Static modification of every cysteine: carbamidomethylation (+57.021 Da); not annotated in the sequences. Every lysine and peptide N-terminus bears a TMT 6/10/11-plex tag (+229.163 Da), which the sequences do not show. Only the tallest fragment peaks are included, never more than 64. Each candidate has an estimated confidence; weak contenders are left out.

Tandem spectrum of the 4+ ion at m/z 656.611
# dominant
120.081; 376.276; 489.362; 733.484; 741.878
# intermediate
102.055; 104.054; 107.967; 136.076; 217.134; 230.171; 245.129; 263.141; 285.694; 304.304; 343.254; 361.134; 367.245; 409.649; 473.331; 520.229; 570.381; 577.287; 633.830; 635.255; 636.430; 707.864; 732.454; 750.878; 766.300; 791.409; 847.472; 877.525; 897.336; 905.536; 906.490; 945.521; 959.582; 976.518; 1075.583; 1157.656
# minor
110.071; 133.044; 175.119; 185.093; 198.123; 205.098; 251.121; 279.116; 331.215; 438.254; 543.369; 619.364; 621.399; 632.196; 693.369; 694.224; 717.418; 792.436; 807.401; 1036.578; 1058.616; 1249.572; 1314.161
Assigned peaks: immonium E (102.06); immonium H (110.07); immonium F (120.08); internal SP (185.09); internal FG (205.10); internal PF-CO (217.13); whole tag (230.17); internal PF (245.13); b1+ (331.22); y4++ (367.25); y1+ (376.28); y2+ (489.36); b3+ (543.37); b9++ (577.29); b10++ (633.83); y3+ (636.43); y4+ (733.48); b12-H2O++ (741.88); b12++ (750.88); b13-H2O++ (791.41); y6+ (877.53)
Suggested sequence: TVIGDHGDELFSVFGSPFLK
Confidence in the match: 0.65
Next best: TVIGDHGDEIFSVFGSPFLK [0.35]
The sequence fits with Ile and with Leu.
Observed mass: 2622.415 Da

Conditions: The sample material stems from Rattus norvegicus. Sample conditions: material: adenohypophysis; multiplexed conditions: negative control and GnRH (gonadorelin) treated. Proteins were digested with trypsin. Instrument: Q Exactive HF, HCD.